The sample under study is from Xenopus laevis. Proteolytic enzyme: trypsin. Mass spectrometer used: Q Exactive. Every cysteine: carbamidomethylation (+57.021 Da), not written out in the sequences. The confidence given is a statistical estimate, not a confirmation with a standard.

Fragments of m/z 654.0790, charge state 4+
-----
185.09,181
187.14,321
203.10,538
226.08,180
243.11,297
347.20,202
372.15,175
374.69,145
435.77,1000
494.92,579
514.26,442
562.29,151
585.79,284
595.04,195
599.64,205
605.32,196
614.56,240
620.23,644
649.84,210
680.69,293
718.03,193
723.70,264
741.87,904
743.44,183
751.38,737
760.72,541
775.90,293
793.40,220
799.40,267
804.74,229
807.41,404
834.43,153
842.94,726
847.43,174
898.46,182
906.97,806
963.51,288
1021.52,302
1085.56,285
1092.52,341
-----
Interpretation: TTNQENIQAIW(+15.99)KQFSDRPQHR
Match confidence: medium
Fragment annotation: y5++ = 347.20, y9++ = 585.79, y10++ = 649.84, y12++ = 807.41, y13++ = 842.94, y13+++ = 562.29, y14++ = 906.97, y15++ = 963.51, y16+++ = 680.69, y17+++ = 723.70, b2 = 203.10, y11-H2O++ = 741.87, y13-NH3++ = 834.43, y14-NH3++ = 898.46, b2-H2O = 185.09, internal NQE = 372.15